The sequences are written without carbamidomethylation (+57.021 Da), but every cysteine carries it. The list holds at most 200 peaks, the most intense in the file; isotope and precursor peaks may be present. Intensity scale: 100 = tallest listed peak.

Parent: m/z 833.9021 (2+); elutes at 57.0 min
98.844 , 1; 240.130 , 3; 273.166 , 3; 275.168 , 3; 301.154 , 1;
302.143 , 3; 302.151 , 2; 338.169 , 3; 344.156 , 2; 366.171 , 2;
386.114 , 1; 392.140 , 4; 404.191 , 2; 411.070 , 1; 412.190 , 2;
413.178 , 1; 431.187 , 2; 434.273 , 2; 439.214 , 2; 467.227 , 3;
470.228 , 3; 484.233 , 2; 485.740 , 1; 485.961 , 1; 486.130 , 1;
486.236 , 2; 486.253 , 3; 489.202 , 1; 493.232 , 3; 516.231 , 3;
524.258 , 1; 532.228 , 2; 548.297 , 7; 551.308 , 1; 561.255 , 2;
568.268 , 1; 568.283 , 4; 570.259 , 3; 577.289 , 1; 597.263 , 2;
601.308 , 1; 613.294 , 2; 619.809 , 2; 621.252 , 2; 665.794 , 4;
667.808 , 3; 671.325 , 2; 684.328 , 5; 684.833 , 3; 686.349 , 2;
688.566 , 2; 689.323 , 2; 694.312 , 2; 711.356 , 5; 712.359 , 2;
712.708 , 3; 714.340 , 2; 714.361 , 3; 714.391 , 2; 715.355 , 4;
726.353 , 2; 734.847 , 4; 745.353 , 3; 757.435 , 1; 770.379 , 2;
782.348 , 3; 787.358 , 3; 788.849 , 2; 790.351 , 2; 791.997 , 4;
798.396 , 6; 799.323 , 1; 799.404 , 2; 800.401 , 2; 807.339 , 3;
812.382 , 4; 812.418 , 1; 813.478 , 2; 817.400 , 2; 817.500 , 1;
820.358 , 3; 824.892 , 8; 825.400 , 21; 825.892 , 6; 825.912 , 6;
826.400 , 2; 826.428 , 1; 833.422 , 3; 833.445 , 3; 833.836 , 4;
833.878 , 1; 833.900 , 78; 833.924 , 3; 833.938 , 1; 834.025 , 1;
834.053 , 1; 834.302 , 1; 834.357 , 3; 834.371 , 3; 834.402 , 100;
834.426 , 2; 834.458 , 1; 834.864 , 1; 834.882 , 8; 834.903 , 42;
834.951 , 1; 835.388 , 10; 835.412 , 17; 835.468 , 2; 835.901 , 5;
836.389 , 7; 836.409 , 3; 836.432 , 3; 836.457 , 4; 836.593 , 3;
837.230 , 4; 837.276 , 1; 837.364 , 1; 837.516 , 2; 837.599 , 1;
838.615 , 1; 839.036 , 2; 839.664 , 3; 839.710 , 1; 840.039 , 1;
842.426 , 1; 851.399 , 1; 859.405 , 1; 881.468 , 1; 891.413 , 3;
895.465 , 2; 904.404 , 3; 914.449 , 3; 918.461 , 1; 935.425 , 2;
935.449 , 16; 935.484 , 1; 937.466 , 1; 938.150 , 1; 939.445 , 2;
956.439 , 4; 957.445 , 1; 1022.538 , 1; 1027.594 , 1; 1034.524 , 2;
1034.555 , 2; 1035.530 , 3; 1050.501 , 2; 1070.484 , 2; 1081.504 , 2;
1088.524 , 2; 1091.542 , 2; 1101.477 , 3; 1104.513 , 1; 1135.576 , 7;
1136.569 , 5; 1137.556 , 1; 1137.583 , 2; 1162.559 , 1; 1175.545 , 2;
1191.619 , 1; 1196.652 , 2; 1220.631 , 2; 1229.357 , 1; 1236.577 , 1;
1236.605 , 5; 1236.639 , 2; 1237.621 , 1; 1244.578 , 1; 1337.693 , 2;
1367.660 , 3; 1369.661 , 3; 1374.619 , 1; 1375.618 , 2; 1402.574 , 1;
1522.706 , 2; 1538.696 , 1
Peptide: EGLMTTVHSYTATQK
Confidence: 0.99
Formula: C71H115N19O25S
Precursor error: -8.1 ppm
Intensity explained: 26%
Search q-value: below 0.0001
Observed mass: 1665.790 Da
Specificity: one end was not made by the enzyme
What each peak is:
- y2, 275.168
- int GLM, 302.151
- b4-H2O, 413.178
- b4, 431.187
- int HSYT, 489.202
- y5, 548.297
- y10(2+), 568.283
- y12(2+), 684.328
- y12(2+) isotope, 684.833
- y6, 711.356
- y6 isotope, 712.359
- b7-H2O, 714.340
- y7, 798.396
- y7 isotope, 799.404
- precursor-H2O(2+), 824.892
- precursor(2+), 833.900
- b8-H2O, 851.399
- y8, 935.449
- b9, 956.439
- b9 isotope, 957.445
- y9, 1034.524
- b10-H2O, 1101.477
- y10, 1135.576
- y10 isotope, 1136.569
- y11, 1236.605
- y12, 1367.660
- b13-H2O, 1374.619

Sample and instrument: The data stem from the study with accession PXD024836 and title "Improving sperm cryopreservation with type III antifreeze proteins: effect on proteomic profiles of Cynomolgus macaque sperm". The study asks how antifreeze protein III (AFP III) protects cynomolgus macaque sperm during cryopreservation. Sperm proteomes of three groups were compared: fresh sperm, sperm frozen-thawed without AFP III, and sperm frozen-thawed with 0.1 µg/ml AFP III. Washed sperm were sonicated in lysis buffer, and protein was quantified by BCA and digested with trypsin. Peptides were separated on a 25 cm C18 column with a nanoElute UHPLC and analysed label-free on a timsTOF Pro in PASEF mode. Protease used: trypsin. Data acquired on timsTOF Pro.